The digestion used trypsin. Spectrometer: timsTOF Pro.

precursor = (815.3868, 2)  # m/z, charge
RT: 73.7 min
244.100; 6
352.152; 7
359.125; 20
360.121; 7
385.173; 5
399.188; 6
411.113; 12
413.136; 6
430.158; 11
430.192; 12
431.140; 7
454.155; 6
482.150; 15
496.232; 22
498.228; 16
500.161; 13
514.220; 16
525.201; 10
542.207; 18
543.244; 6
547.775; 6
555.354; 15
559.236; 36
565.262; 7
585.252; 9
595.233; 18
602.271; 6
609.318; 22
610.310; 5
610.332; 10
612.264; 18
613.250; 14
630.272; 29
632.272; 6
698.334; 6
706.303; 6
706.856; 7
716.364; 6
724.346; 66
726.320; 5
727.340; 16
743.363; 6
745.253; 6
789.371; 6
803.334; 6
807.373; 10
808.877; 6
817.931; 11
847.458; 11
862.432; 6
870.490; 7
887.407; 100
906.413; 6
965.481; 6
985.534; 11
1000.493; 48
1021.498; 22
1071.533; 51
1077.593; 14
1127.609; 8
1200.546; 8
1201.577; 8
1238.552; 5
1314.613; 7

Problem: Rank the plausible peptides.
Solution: {"SIDNEALYDIC(pam)FR": "99%"}

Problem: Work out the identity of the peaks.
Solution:
496.232  y3
609.318  y4
724.346  y5
887.407  y6
1000.493  y7
1071.533  y8
1314.613  y10
430.192  b4
559.236  b5
630.272  b6
743.363  b7
906.413  b8
542.207  b5-NH3
612.264  b6-H2O
613.250  b6-NH3
430.158  int. DNEA

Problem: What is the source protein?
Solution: Tubulin beta-2A chain (TUBB2A, Q13885), residues 201 to 213.

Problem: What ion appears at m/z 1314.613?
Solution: That's y10 at m/z 1314.613, in other words the last 10 residues (NEALYDICFR), charge 1+.